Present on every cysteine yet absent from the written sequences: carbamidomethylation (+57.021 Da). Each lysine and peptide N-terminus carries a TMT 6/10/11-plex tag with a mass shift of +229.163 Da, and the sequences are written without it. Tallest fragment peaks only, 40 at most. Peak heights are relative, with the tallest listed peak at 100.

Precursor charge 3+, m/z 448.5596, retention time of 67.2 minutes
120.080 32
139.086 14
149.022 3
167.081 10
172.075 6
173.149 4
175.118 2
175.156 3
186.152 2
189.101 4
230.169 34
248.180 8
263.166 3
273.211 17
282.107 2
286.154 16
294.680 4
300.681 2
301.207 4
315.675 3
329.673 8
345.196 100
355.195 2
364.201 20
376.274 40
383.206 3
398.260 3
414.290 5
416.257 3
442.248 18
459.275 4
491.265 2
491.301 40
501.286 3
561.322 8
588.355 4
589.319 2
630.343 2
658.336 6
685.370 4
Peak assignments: 376.274 (y1 +K), 491.301 (y2 +D), 588.355 (y3 +P), 294.680 (y3²⁺), 345.196 (b1 +D), 442.248 (b2 +P), 589.319 (b3 +F), 658.336 (b4-H3PO4), 561.322 (a3), 120.080 (imm(F)), 230.169 (whole tag)
Likeliest peptide: DPFS[+79.9663]PDK
Confidence: very strong, 99%
Molecular formula: C52[13C]8H93N10[15N]2O20P | Calculated mass: 1342.6576 Da | Mass error: -0.5 ppm | Matched intensity: 64% | Bond coverage: 6 of 6 | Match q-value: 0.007 | From protein: Breast cancer metastasis-suppressor 1-like protein (BRMS1L, Q5PSV4)

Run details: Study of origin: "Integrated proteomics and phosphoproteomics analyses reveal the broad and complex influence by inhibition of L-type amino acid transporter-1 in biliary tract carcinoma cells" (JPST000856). Sample origin: Homo sapiens. The sample: strain: HuCCT1; material: biliary tract cancer cells; extract: IMAC phosphopeptide enrichment. Proteolysis: trypsin. For these measurements the instrument was Q Exactive.